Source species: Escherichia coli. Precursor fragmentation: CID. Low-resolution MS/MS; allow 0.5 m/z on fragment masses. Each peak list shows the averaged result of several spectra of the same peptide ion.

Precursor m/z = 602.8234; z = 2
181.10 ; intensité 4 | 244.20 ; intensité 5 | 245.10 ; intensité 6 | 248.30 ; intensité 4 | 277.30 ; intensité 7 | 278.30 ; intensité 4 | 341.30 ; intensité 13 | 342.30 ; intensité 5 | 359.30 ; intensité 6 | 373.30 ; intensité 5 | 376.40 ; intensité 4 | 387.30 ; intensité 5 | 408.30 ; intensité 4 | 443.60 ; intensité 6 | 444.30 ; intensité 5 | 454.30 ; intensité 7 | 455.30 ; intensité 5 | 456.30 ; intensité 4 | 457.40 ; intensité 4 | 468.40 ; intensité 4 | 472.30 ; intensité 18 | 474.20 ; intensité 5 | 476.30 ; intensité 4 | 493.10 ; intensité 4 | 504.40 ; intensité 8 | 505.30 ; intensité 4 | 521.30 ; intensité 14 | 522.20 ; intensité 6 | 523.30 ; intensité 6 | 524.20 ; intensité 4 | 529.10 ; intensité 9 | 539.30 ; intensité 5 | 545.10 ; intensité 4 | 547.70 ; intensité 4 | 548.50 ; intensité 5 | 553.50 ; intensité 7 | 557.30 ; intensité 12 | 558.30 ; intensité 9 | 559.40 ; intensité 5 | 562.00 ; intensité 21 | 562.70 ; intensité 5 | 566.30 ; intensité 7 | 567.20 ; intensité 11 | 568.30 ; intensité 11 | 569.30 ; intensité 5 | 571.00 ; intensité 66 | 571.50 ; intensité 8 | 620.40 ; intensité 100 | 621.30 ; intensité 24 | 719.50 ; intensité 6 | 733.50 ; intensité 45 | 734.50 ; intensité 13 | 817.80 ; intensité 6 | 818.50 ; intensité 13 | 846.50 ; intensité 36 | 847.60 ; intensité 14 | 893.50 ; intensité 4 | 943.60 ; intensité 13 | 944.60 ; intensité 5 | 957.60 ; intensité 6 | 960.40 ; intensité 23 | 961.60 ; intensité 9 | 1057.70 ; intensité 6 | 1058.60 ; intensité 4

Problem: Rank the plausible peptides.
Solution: M(ox)PNLLPFQTK
Confidence: 99%

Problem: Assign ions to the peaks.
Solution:
| m/z | ion |
|---|---|
| 620.40 | y5 |
| 733.50 | y6 |
| 846.50 | y7 |
| 621.30 | y5+i |
| 472.30 | b4 |
| 847.60 | y7+i |
| 943.60 | y8-NH3 |
| 341.30 | b3-H2O |
| 734.50 | y6+i |
| 567.20 | b5-H2O |
| 454.30 | b4-H2O |
| 245.10 | b2 |
| 957.60 | b8 |
| 523.30 | y4 |
| 1057.70 | y9 |
| 444.30 | a4 |
| 944.60 | y8-NH3+i |
| 1058.60 | b9 |
| 248.30 | y2 |
| 376.40 | y3 |

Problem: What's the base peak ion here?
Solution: That's y5 at m/z 620.40, in other words the last 5 residues (PFQTK), charge 1+.

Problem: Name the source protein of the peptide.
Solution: NAD-dependent malic enzyme (maeA, P26616), residues 345 to 354.